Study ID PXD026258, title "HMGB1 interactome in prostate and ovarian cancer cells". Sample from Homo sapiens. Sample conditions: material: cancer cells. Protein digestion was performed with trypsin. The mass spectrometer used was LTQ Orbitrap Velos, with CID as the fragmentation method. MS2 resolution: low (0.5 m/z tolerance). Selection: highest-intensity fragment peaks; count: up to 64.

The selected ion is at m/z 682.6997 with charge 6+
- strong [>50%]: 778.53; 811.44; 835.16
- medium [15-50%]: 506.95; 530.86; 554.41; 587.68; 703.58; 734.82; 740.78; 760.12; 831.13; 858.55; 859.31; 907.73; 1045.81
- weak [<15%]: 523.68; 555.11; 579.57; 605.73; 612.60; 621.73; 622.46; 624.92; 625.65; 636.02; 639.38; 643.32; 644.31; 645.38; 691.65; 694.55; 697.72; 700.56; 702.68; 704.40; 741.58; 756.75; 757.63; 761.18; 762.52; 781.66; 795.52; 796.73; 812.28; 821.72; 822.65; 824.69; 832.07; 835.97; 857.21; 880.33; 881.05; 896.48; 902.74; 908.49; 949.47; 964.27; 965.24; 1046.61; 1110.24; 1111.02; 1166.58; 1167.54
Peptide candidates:
1. GNYAERVGAGAPVYLAAVLEYLTAEILELAGNAARDNKK - high, 90%
Precursor mass error: +1.4 ppm; Backbone bonds with an ion: 11 of 38; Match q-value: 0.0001; Measured neutral mass: 4090.155 Da; Residues whose order the peaks leave open: G1-V13, A24-K39
Matched peaks:
857.21: y16++
907.73: y17++
964.27: y18++
1045.81: y19++
697.72: y19+++
1110.24: y20++
740.78: y20+++
1166.58: y21++
778.53: y21+++
811.44: y22+++
835.16: y23+++
858.55: y24+++
896.48: y25+++
621.73: b13++
703.58: b14++
760.12: b15++
795.52: b16++
831.13: b17++
643.32: y5-NH3